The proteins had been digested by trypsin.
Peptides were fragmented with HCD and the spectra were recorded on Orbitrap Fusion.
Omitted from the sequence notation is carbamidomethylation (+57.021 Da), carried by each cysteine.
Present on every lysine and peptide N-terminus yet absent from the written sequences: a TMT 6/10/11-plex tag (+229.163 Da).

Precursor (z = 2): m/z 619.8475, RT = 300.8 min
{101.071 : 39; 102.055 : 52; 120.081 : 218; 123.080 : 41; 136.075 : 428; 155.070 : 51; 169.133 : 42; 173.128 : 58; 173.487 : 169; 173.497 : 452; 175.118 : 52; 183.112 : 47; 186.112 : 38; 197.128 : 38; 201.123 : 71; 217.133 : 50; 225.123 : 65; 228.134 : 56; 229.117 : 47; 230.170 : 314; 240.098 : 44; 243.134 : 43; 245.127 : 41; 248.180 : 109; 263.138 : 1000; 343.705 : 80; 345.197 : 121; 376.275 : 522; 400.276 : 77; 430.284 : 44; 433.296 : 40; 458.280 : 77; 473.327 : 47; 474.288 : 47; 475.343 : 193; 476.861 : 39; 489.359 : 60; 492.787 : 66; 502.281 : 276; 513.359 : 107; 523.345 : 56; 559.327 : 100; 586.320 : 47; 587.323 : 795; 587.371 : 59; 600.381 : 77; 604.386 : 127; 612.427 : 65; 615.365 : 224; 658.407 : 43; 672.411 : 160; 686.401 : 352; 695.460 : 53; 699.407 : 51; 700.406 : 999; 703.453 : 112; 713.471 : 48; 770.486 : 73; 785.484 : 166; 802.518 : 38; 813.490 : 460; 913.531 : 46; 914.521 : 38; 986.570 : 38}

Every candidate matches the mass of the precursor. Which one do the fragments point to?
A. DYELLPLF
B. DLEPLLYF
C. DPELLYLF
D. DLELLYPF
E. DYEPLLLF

(D)

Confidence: almost certain
What each peak is:
imm. E	102.055
imm. F	120.081
imm. Y	136.075
int(LE-H2O)	225.123
whole tag	230.170
int(LE)	243.134
y2-H2O	245.127
y2	263.138
b1	345.197
a2	430.284
b2	458.280
a3	559.327
b3	587.323
a4	672.411
b4	700.406
b5	813.490